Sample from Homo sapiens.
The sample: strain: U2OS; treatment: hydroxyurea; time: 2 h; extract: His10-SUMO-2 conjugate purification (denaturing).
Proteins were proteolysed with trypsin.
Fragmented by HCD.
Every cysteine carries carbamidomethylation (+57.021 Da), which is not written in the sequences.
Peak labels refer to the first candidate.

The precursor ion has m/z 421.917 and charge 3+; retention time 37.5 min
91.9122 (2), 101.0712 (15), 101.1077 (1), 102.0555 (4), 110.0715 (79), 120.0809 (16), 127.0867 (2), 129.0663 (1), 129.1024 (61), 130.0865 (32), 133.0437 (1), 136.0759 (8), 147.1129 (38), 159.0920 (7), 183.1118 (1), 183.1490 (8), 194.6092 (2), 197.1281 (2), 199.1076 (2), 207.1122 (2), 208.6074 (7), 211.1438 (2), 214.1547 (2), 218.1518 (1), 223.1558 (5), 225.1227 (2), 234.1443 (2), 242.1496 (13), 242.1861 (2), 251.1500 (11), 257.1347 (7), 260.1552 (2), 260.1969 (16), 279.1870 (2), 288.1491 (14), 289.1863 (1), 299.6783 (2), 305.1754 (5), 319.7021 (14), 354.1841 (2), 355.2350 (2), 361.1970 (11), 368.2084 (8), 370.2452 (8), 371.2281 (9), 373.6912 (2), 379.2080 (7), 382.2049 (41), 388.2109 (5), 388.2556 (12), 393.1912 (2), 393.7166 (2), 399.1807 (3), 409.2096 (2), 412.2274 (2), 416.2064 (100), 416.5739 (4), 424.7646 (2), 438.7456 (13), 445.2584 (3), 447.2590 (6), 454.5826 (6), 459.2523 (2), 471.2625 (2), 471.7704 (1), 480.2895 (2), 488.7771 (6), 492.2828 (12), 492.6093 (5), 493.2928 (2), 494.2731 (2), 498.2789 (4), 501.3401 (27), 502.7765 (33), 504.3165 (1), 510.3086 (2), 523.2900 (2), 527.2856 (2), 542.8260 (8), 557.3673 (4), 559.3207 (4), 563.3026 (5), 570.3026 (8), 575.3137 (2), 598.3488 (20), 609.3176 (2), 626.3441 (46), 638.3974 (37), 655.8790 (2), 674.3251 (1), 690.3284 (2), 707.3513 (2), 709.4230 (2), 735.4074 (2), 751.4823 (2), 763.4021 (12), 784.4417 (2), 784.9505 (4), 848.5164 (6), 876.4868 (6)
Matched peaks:
147.11,y_1 +K
260.20,y_2 +I
388.26,y_3 +Q
501.34,y_4 +I
638.40,y_5 +H
319.70,y_5++
751.48,y_6 +L
288.15,b_2 +RM
416.21,b_3 +Q
208.61,b_3++
257.13,b_4++ +P
626.34,b_5 +L
763.40,b_6 +H
382.20,b_6++
876.49,b_7 +I
438.75,b_7++
502.78,b_8++ +Q
559.32,b_9++ +I
129.10,y_1-H2O
130.09,y_1-NH3
242.19,y_2-H2O
370.25,y_3-H2O
371.23,y_3-NH3
480.29,y_8-NH3++
399.18,b_3-NH3
609.32,b_5-NH3
373.69,b_6-NH3++
260.16,a_2
388.21,a_3
598.35,a_5
735.41,a_6
183.15,PL-CO internal
211.14,PL internal
214.15,IQ-CO internal
223.16,LH-CO internal
242.15,IQ internal
251.15,LH internal
355.24,IQI internal
379.21,HIQ internal
101.07,imm Q
101.11,imm K
110.07,imm H
Candidate: RMQPLHIQIK [99%]
Chemical formula: C56H98N18O13S | Monoisotopic mass: 1262.7281 Da | Species: Homo sapiens | Order taken from the database: R1-M2